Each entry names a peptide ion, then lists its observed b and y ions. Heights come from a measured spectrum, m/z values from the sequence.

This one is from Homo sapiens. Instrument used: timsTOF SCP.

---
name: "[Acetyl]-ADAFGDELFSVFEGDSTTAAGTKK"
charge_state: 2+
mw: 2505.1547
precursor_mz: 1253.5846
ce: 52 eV
x: [229.082, 300.119, 433.277, 447.187, 504.209, 504.314, 575.351, 619.236, 676.399, 748.278, 777.446, 861.362, 864.479, 979.505, 1008.431, 1036.527, 1095.463, 1165.570, 1312.638, 1341.600, 1411.706, 1498.738, 1645.807]
abundance: [555, 533, 475, 599, 718, 198, 370, 695, 84, 999, 370, 642, 286, 242, 251, 409, 286, 361, 255, 334, 242, 172, 154]
ann: ["b2", "b3", "y4", "b4", "b5", "y5", "y6", "b6", "y7", "b7", "y8", "b8", "y9", "y10", "b9", "y11", "b10", "y12", "y13", "b12", "y14", "y15", "y16"]

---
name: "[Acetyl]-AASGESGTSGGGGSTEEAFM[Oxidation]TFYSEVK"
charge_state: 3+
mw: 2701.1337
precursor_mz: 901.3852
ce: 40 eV
x: [375.224, 462.256, 584.273, 625.319, 873.435, 1000.433, 1079.468, 1167.539]
abundance: [452, 785, 999, 376, 521, 85, 675, 521]
ann: ["y3", "y4", "y9^2+", "y5", "y7", "y19^2+", "y21^2+", "y9"]

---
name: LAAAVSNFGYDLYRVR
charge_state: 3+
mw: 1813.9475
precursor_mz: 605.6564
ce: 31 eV
x: [256.166, 274.187, 327.203, 426.271, 492.767, 593.352, 594.812, 651.833, 695.349, 706.436, 744.883, 780.402, 815.920, 851.439]
abundance: [883, 999, 550, 883, 844, 728, 689, 999, 968, 558, 697, 983, 743, 527]
ann: ["b3", "y2", "b4", "b5", "y7^2+", "y4", "y9^2+", "y10^2+", "y11^2+", "y5", "y12^2+", "y13^2+", "y14^2+", "y15^2+"]

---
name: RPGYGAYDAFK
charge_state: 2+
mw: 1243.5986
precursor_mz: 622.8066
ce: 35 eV
x: [294.181, 311.183, 365.218, 474.246, 480.245, 531.267, 602.305, 643.309, 765.368, 771.367, 880.395, 934.430, 951.432, 1088.505, 1098.500]
abundance: [759, 518, 672, 555, 413, 462, 999, 345, 382, 450, 814, 278, 456, 635, 407]
ann: ["y2", "b3", "y3", "b4", "y4", "b5", "b6", "y5", "b7", "y7", "b8", "y8", "b9", "y10", "b10"]

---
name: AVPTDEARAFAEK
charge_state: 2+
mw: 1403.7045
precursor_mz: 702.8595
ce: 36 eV
x: [565.298, 840.421, 1058.526, 1137.553, 1234.606, 1258.606]
abundance: [821, 999, 698, 465, 958, 835]
ann: ["y5", "b8", "b10", "y10", "y11", "b12"]

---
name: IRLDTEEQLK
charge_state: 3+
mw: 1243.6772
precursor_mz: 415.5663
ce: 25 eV
x: [260.197, 270.192, 383.277, 488.253, 498.303, 517.298, 566.304, 599.351, 646.341, 728.394]
abundance: [771, 409, 570, 335, 510, 657, 999, 697, 718, 610]
ann: ["y2", "b2", "b3", "y8^2+", "b4", "y4", "y9^2+", "b5", "y5", "b6"]

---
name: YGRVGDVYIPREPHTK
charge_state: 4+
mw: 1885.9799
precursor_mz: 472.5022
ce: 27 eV
x: [248.160, 324.659, 374.193, 377.193, 384.212, 432.738, 482.272, 489.280, 570.812, 611.315, 620.346, 648.310, 703.365, 706.370, 747.378, 751.891, 755.904, 767.416, 862.466, 864.469, 910.442, 977.553]
abundance: [237, 354, 191, 171, 251, 657, 297, 391, 331, 106, 337, 999, 211, 291, 519, 331, 445, 263, 188, 248, 225, 137]
ann: ["y2", "b6^2+", "b7^2+", "b3", "y6^2+", "y7^2+", "y4", "y8^2+", "y9^2+", "y5", "y10^2+", "b6", "b12^2+", "y12^2+", "b7", "b13^2+", "y13^2+", "y6", "y15^2+", "y7", "b8", "y8"]

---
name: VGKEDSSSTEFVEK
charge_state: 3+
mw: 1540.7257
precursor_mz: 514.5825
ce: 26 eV
x: [261.650, 285.192, 308.650, 375.224, 376.695, 414.235, 420.211, 522.292, 529.262, 584.262, 616.294, 651.335, 693.325, 703.326, 721.836, 752.383, 790.358, 839.415, 891.405, 926.447, 1020.448, 1257.548]
abundance: [392, 246, 457, 246, 328, 185, 382, 999, 375, 621, 496, 649, 264, 435, 368, 767, 296, 414, 257, 203, 146, 132]
ann: ["y4^2+", "b3", "b6^2+", "y3", "y6^2+", "b4", "y7^2+", "y4", "b5", "b11^2+", "b6", "y5", "y12^2+", "b7", "y13^2+", "y6", "b8", "y7", "b9", "y8", "b10", "y11"]

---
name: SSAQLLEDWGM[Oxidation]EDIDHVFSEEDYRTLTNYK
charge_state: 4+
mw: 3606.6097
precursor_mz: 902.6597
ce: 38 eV
x: [374.167, 487.251, 529.785, 600.335, 729.378, 759.857, 922.394, 1261.063, 1485.640]
abundance: [955, 999, 583, 445, 569, 868, 153, 685, 131]
ann: ["b4", "b5", "y8^2+", "b6", "b7", "y12^2+", "b16^2+", "y20^2+", "b25^2+"]

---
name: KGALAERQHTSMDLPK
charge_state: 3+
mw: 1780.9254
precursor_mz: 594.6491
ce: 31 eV
x: [357.250, 496.275, 713.349, 769.891, 791.397, 798.912, 818.417, 827.422, 991.543]
abundance: [791, 369, 714, 220, 500, 999, 749, 696, 280]
ann: ["y3", "b9^2+", "b13^2+", "b14^2+", "y7", "y14^2+", "b15^2+", "y15^2+", "b9"]

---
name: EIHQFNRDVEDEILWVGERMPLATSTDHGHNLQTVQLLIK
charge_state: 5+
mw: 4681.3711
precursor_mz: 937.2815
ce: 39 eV
x: [380.193, 407.773, 508.251, 570.283, 634.805, 713.492, 756.839, 813.381, 858.973, 869.923, 942.598, 1093.600]
abundance: [627, 82, 718, 844, 781, 699, 999, 218, 390, 954, 218, 236]
ann: ["b3", "y7^2+", "b4", "b9^2+", "b10^2+", "y6", "b12^2+", "b13^2+", "y15^2+", "b14^2+", "y8", "y20^2+"]